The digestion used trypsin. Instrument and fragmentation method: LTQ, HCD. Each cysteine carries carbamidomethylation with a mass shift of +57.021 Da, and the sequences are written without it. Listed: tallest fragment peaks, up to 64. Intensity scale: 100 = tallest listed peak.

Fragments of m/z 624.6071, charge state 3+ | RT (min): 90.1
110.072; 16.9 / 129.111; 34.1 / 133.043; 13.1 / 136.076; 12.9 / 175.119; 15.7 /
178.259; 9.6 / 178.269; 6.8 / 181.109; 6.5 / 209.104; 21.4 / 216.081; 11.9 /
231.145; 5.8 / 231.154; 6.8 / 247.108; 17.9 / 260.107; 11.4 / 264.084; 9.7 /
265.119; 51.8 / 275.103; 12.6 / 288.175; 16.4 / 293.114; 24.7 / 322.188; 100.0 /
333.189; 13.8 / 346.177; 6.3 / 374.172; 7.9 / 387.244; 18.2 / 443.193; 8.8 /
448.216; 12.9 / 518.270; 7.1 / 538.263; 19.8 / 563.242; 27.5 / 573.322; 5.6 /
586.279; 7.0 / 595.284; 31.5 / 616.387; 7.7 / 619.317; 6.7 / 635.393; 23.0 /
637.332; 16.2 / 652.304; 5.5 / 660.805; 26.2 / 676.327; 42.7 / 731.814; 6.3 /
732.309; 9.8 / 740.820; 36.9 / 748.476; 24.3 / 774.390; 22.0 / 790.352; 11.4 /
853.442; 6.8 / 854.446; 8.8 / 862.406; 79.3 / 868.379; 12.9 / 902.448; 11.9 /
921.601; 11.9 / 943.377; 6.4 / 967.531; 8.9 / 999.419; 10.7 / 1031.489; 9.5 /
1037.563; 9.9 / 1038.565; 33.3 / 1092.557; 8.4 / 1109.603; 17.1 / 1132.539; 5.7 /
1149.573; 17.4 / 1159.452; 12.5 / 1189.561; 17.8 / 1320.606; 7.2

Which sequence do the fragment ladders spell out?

Precursor: m/z 624.6071; charge: 3+; neutral mass: 1870.799 Da.

y series read C-terminus first; origin at water plus a proton (19.018):
y1 175.119: +156.101 = R
y2 322.188: +147.069 = F
y4 538.263: +216.075 = possibly D + T, or E + S
y5 637.332: +99.069 = V
y6 774.390: +137.058 = H
y7 902.448: +128.058 = Q
y8 1031.489: +129.041 = E
y9 1132.539: +101.050 = T
y10 1189.561: +57.022 = G
y11 1320.606: +131.045 = M
Taking the last y ion from MH+ leaves 551.20 = a gap (residues unknown)

These singly charged ions give only part of the sequence: <gap 551.20>MGTEQHV<gap 216.075>FR.

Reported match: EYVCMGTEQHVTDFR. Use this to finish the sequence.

551.20 Da is EYVC[Carbamidomethyl], whose residues add up to 551.205.
216.075 Da is TD, whose residues add up to 216.075.
The peptide's calculated mass is 1870.798 Da.

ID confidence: 99%
Fragment matches:
- 110.072: immonium H
- 133.043: immonium C(cam)
- 136.076: immonium Y
- 175.119: y1+
- 260.107: internal VC
- 265.119: a2+
- 275.103: b2-H2O+
- 293.114: b2+
- 322.188: y2+
- 374.172: b3-H2O+
- 538.263: y4+
- 586.279: y10-H2O++
- 595.284: y10++
- 619.317: y5-H2O+
- 637.332: y5+
- 660.805: y11++
- 731.814: y12-H2O++
- 732.309: y12-NH3++
- 740.820: y12++
- 774.390: y6+
- 790.352: y13++
- 902.448: y7+
- 1031.489: y8+
- 1132.539: y9+
- 1189.561: y10+
- 1320.606: y11+